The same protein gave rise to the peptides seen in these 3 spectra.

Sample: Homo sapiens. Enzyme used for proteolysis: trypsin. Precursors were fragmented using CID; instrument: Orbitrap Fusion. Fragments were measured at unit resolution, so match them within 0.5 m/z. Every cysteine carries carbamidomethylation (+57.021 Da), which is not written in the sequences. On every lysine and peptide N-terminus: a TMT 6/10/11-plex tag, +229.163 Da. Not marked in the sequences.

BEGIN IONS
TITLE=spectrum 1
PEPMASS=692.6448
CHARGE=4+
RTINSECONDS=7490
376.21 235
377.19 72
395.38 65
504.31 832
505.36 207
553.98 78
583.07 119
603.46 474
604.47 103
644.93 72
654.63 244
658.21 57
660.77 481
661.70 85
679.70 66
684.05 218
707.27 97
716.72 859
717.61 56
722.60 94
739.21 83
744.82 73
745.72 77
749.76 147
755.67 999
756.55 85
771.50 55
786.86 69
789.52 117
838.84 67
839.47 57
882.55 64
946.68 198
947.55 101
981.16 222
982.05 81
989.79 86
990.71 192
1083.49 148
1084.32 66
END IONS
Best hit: KPTEFIGGVTSTSQSWVQK (99%)
Ions assigned:
504.31,y(2)
603.46,y(3)
376.21,y(1)
981.16,b(15)-H2O++
505.36,y(2) iso1
946.68,b(14)++
1083.49,b(16)++
789.52,y(4)
604.47,y(3) iso1
744.82,b(10)++
644.93,b(8)++
377.19,y(1) iso1
838.84,b(12)++
395.38,y(4)++
882.55,b(13)++
771.50,y(4)-H2O

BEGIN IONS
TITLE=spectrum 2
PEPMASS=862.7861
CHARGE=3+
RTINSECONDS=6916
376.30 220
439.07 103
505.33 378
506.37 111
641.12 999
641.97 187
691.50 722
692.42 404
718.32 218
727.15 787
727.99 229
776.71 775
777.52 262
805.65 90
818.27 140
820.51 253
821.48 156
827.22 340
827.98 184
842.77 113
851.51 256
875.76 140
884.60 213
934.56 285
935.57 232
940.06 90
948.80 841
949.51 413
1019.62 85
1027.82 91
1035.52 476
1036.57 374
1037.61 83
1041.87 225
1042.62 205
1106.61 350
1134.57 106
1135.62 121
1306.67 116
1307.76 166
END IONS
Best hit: RTFLETSTDTAVTNEWEK (99%)
Ions assigned:
641.12,b(9)++
948.80,b(15)++
727.15,b(11)++
776.71,b(12)++
691.50,y(3) or b(10)++
1035.52,y(6)
505.33,y(2)
1036.57,y(6) iso1
827.22,b(13)++
934.56,y(5)
820.51,y(4)
1041.87,b(16)++ or y(16)-H2O++
376.30,y(1)
821.48,y(4) iso1
1306.67,y(9)
506.37,y(2) iso1
1134.57,y(7)
439.07,b(5)++
805.65,y(12)++

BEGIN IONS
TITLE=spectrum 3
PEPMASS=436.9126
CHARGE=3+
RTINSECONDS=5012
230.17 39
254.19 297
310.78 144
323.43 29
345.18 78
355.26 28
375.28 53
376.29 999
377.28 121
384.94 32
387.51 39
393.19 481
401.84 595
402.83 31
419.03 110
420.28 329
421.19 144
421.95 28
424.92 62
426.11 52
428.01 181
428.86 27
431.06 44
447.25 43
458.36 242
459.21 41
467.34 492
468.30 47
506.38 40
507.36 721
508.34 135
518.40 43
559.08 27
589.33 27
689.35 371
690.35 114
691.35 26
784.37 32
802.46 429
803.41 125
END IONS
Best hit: TQDDLMK (95%)
Ions assigned:
376.29,y(1)
507.36,y(2)
401.84,b(5)++
467.34,b(6)++
802.46,b(5)
689.35,b(4)
254.19,y(2)++
458.36,b(6)-H2O++
310.78,y(3)++
508.34,y(2) iso1
803.41,b(5) iso1
377.28,y(1) iso1
690.35,b(4) iso1
345.18,b(4)++

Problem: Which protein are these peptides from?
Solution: Band 4.1-like protein 3 (EPB41L3, Q9Y2J2).

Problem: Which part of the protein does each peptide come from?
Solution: TQDDLMK (724-730), RTFLETSTDTAVTNEWEK (740-757), KPTEFIGGVTSTSQSWVQK (807-825).

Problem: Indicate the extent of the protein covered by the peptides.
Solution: Out of 1087 residues, 44; that is 4%.